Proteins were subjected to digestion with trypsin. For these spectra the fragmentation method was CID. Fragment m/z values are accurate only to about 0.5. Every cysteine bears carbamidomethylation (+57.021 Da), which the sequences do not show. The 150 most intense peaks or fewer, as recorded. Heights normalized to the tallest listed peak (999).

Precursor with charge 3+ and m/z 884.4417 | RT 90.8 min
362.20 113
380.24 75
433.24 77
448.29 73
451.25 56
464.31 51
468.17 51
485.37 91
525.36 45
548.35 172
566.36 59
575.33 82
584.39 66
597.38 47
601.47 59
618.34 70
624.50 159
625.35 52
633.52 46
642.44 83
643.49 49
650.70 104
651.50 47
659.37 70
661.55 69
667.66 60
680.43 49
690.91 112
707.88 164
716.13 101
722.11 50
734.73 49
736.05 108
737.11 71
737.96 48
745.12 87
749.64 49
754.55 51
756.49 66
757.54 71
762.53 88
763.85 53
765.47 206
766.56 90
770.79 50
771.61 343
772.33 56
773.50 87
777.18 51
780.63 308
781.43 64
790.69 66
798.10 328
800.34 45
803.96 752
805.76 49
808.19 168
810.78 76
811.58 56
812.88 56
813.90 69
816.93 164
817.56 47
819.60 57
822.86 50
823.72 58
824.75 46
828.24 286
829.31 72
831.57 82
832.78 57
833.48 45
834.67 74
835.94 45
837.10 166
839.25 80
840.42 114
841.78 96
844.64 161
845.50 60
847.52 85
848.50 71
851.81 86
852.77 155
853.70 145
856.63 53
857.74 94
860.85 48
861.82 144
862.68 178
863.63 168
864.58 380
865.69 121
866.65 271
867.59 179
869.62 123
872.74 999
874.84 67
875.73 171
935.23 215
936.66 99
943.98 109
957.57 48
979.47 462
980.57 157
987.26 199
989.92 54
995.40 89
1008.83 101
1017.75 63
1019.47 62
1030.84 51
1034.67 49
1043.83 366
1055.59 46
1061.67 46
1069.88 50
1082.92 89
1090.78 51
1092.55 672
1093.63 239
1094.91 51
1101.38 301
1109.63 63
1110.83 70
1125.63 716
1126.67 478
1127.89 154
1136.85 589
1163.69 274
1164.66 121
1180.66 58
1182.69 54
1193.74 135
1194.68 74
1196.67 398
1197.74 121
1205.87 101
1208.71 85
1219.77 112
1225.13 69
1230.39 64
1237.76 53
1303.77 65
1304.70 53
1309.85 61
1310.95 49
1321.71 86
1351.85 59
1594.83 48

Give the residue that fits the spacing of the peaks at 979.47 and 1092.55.
The difference is 113.08, which corresponds to leucine or isoleucine (L/I), residue mass 113.08.

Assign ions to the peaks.
y5 at 618.34; y6 +F at 765.47; y7 +V at 864.58; y8 +D at 979.47; y9 +I at 1092.55; y10 +A at 1163.69; y14 2+ at 808.19; y16 2+ +EK at 936.66; y17 2+ +T at 987.26; y18 2+ +L at 1043.83; y19 2+ +D at 1101.38; y20 2+ +A at 1136.85; y21 3+ +H at 803.96; y22 3+ +I at 841.78; b3 +EIH at 380.24; b4 +A at 451.25; b5 +D at 566.36; b11 at 1237.76; b12 +N at 1351.85; b13 2+ +H at 745.12; b15 2+ +AI at 837.10; b17 2+ +DV at 943.98; b20 2+ +FSE at 1125.63; b21 2+ +N at 1182.69; y7-NH3 at 847.52; b3-H2O at 362.20; b5-H2O at 548.35; b7-H2O at 762.53; b13-H2O 2+ at 736.05; b14-H2O 2+ at 771.61; b17-H2O 2+ at 935.23; y12 2+ or b19 3+ at 707.88; b14 2+ or b7 at 780.63; y6 M+1 at 766.56; y7 M+1 at 865.69; y8 M+1 at 980.57; y9 M+1 at 1093.63; y10 M+1 at 1164.66

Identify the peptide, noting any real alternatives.
1. EIHADLTEKAENHAIDVFSENLR: 0.99

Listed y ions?
y5, y6, y7, y8, y9, y10, y14, y16, y17, y18, y19, y20, y21 and y22.